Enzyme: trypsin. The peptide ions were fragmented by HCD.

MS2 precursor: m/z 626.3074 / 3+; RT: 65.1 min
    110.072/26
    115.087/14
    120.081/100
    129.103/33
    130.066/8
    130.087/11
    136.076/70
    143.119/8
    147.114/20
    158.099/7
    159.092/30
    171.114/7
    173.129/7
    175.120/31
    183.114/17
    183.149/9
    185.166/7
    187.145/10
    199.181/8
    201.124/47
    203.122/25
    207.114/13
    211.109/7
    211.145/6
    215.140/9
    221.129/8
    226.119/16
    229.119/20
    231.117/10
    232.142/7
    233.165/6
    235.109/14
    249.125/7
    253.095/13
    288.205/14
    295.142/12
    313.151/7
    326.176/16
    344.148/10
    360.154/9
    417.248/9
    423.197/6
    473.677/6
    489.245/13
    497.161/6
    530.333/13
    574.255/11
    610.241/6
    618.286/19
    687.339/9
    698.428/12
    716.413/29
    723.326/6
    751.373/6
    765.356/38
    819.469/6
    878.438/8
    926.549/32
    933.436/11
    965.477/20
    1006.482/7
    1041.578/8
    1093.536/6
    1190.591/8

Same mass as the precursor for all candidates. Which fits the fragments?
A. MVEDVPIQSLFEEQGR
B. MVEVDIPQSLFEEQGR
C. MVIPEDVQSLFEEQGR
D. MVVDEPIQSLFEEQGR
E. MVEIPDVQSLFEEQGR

Answer: B

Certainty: 99%
Peak annotations:
  120.081 immonium F
  175.120 y1
  203.122 a2
  231.117 b2
  232.142 y2
  295.142 internal PQS-H2O
  313.151 internal PQS
  344.148 internal EVD
  360.154 b3
  489.245 y4
  574.255 b5
  618.286 y5
  687.339 b6
  765.356 y6
  878.438 y7
  965.477 y8
  1093.536 y9
  1190.591 y10